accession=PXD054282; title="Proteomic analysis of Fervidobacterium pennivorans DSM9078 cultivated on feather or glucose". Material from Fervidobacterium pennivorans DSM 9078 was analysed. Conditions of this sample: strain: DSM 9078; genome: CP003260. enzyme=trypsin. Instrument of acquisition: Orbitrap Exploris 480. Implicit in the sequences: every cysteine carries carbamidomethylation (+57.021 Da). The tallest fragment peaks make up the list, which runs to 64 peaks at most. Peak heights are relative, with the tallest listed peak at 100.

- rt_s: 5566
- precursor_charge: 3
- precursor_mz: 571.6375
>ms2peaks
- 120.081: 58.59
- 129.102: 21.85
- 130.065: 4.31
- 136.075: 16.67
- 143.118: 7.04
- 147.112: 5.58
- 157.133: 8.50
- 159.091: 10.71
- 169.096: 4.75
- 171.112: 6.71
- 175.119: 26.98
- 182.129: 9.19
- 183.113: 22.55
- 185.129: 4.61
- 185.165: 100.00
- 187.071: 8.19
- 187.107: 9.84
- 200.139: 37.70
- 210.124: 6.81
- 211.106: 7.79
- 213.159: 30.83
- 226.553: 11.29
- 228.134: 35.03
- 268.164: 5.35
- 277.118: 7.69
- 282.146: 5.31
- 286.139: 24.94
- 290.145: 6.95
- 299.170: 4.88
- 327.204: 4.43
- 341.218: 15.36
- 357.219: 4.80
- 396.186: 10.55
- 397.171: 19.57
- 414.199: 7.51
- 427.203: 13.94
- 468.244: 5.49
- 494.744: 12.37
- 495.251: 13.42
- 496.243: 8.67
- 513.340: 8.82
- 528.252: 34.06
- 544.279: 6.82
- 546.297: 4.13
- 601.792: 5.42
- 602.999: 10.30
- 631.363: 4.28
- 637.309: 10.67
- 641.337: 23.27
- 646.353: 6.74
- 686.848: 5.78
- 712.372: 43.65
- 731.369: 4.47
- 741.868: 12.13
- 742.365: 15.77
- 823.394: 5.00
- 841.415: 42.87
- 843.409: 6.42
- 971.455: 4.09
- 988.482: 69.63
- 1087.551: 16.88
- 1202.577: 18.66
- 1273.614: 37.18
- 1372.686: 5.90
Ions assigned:
- 175.119: y1
- 290.145: y2
- 427.203: y3
- 528.252: y4
- 641.337: y5
- 712.372: y6
- 841.415: y7
- 988.482: y8
- 494.744: y8²⁺
- 1087.551: y9
- 544.279: y9²⁺
- 1202.577: y10
- 601.792: y10²⁺
- 1273.614: y11
- 637.309: y11²⁺
- 1372.686: y12
- 686.848: y12²⁺
- 213.159: b2
- 341.218: b3
- 971.455: y8-NH3
- 741.868: y13-H2O²⁺
- 742.365: y13-NH3²⁺
- 185.165: a2
- 143.118: internal VA-CO
- 157.133: internal AL-CO
- 171.112: internal VA
- 185.129: internal AL
- 187.071: internal AD
- 200.139: internal VQ-CO
- 228.134: internal VQ
- 277.118: internal FE
- 286.139: internal VAD
- 299.170: internal QVA
- 327.204: internal VQV
- 414.199: internal QVAD
- 120.081: F immonium
Putative peptide: IVQVADVFEALTHDR
Confidence in the match: 99%
Close rivals: n/a
Mods: none
Chemical formula: C76H121N21O24
Explained intensity: 75%
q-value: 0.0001
Taxon: Fervidobacterium pennivorans